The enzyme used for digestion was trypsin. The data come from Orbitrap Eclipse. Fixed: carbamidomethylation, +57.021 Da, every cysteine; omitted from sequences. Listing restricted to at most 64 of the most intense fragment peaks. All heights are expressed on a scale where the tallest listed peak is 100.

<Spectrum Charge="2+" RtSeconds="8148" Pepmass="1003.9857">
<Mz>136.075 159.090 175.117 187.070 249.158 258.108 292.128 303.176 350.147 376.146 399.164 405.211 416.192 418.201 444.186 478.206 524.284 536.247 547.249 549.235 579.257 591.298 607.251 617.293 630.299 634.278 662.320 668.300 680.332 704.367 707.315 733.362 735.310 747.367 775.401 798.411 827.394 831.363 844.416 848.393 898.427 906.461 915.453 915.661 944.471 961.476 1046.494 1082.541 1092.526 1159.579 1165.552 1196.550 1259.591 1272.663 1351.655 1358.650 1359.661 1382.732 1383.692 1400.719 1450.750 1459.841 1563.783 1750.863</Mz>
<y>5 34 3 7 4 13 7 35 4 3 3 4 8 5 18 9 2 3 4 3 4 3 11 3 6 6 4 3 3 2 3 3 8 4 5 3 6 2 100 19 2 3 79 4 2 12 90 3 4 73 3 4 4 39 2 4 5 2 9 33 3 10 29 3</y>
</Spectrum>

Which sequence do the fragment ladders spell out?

The precursor sits at m/z 1003.9857 with charge 2+, so the neutral mass is 2005.957 Da.

y series, reading in from the C-terminus, initial value water plus a proton (19.018):
y1 175.117: +156.099 = R
y2 303.176: +128.059 = Q
y3 418.201: +115.025 = D
y4 547.249: +129.048 = E
y5 634.278: +87.029 = S
y6 747.367: +113.089 = L/I
y7 844.416: +97.049 = P
y8 915.453: +71.037 = A
y9 1046.494: +131.041 = M
y10 1159.579: +113.085 = L/I
y11 1272.663: +113.084 = L/I
y12 1400.719: +128.056 = Q
y13 1563.783: +163.064 = Y
MH+ exceeds the last y ion by 443.18, corresponding to residues not identified by this step

From a start of one proton (1.007), the b ions read from the N-terminal end:
b? 187.070: +186.063 = a gap that fits W, or A + D, or E + G (order open)
b? 258.108: +71.038 = A
b? 444.186: +186.078 = W
b? 607.251: +163.065 = Y
b? 735.310: +128.059 = Q
b? 848.393: +113.083 = L/I
b? 961.476: +113.083 = L/I
b? 1092.526: +131.050 = M

Putting the steps together: [gap 186.063]AWYQLLMAPLSEDQR. This is not a full sequence. I and L are not distinguished.

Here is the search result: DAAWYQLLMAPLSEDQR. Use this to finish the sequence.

- DA: calculated 186.064, observed 186.063
Its calculated mass is 2005.957 Da, and the precursor gives 2005.957.

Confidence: 99%
What each peak is:
imm Y	136.075
imm W	159.090
y1	175.117
b2	187.070
b3	258.108
int YQ	292.128
y2	303.176
int WY	350.147
int YQL	405.211
a4	416.192
y3	418.201
b4	444.186
int WYQ	478.206
y4	547.249
a5	579.257
b5	607.251
y5	634.278
a6	707.315
b6	735.310
y6	747.367
y7-NH3	827.394
b7-NH3	831.363
y7	844.416
b7	848.393
y8-NH3	898.427
y8	915.453
b8	961.476
y9	1046.494
b9	1092.526
y10	1159.579
y11	1272.663
y12-NH3	1383.692
y12	1400.719
y13	1563.783